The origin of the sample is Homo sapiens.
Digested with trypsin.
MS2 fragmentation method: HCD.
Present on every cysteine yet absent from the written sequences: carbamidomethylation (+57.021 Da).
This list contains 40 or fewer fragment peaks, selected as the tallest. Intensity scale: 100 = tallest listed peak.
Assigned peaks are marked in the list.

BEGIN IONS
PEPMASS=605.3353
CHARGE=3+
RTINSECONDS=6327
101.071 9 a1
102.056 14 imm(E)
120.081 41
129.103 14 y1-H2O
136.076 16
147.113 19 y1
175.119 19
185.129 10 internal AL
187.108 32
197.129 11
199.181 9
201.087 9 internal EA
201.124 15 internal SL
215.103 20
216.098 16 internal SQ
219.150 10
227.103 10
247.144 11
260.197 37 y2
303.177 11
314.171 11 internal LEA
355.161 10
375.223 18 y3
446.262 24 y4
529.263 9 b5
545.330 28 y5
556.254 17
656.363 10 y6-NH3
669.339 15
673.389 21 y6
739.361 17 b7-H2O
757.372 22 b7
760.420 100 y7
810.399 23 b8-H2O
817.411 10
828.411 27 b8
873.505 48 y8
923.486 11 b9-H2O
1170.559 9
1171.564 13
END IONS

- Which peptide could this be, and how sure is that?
  QLEASLDALLSQVADLK, probability 99%

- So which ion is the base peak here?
  The signal at m/z 760.420 is annotated y7: the last 7 residues (SQVADLK), charge 1+.